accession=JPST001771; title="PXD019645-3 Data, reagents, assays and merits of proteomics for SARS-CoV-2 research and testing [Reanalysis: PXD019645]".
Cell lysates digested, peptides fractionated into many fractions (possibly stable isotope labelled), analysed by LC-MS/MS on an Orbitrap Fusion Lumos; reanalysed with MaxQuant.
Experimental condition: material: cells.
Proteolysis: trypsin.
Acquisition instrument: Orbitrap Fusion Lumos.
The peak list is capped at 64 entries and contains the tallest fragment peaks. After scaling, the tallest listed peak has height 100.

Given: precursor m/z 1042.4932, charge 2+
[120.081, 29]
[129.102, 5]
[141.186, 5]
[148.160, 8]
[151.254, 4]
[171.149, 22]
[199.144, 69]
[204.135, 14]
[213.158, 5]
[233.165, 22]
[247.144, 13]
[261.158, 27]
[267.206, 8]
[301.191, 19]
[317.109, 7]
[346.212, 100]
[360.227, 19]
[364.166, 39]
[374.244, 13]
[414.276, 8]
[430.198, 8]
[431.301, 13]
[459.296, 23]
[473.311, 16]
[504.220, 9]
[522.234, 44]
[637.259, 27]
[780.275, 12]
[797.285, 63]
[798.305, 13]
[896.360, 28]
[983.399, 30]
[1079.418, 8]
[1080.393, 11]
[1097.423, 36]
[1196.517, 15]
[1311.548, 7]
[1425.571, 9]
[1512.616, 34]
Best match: VVFLLSNDVNSVC(+57.02)DGTC(+57.02)GK
Est. probability: 99%
PTMs: carbamidomethylation on C13 and carbamidomethylation on C17
Matched intensity: 91%
Neutral mass: 2082.972 Da
Residues the ladder does not order: G15-T16, G18-K19
Marked peaks:
  120.081 imm. F
  129.102 y1-H2O
  171.149 a2
  199.144 b2
  204.135 y2
  233.165 internal FL-CO
  247.144 internal VF
  261.158 internal FL
  317.109 internal SND
  346.212 b3
  360.227 internal VFL
  364.166 y3
  374.244 internal FLL
  431.301 a4
  459.296 b4
  473.311 internal VFLL
  504.220 y5-H2O
  522.234 y5
  637.259 y6
  780.275 y7-NH3
  797.285 y7
  896.360 y8
  983.399 y9
  1079.418 y10-H2O
  1080.393 y10-NH3
  1097.423 y10
  1196.517 y11
  1311.548 y12
  1425.571 y13
  1512.616 y14